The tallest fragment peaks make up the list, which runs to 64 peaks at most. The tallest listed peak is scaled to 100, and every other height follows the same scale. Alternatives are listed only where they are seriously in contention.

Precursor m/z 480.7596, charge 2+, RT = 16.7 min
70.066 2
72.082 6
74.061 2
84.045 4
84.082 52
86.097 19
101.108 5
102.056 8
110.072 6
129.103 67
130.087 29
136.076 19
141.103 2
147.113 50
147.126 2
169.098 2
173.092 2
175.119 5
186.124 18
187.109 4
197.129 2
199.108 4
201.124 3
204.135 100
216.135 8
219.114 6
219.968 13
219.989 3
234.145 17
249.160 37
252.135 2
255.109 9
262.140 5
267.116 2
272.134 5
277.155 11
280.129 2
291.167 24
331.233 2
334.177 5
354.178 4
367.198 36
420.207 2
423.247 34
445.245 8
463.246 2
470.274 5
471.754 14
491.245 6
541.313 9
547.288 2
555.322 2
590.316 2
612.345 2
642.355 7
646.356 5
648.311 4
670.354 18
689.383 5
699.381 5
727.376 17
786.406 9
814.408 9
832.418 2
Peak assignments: 147.113 y1, 234.145 y2, 291.167 y3, 420.207 y4, 491.245 y5, 590.316 y6, 689.383 y7, 423.247 y8++, 272.134 b2, 470.274 b4, 541.313 b5, 670.354 b6, 727.376 b7, 814.408 b8, 129.103 y1-H2O, 130.087 y1-NH3, 216.135 y2-H2O, 255.109 b2-NH3, 354.178 b3-NH3, 642.355 a6, 699.381 a7, 471.754 precursor-H2O++, 72.082 immonium V, 84.045 immonium E-H2O, 84.082 immonium K-NH3, 101.108 immonium K, 102.056 immonium E
Candidates:
#1 DRVVAEGSK, probability 99%
Modifications: none; Precursor mass error: +1.1 ppm; Intensity explained: 55%; Backbone bonds with an ion: 8 of 8; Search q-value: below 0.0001; From protein: Stretchin-Mlck, isoform R (Strn-Mlck, A1ZA73); Residues: 1254-1262; Species: Drosophila melanogaster; Stretches of unproven order: none

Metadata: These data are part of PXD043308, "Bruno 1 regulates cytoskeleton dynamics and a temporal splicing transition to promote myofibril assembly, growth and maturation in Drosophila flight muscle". The biological source of the sample is Drosophila melanogaster. The sample: material: flight muscle. Proteins were subjected to digestion with trypsin. Fragmentation: HCD; instrument: Q Exactive HF.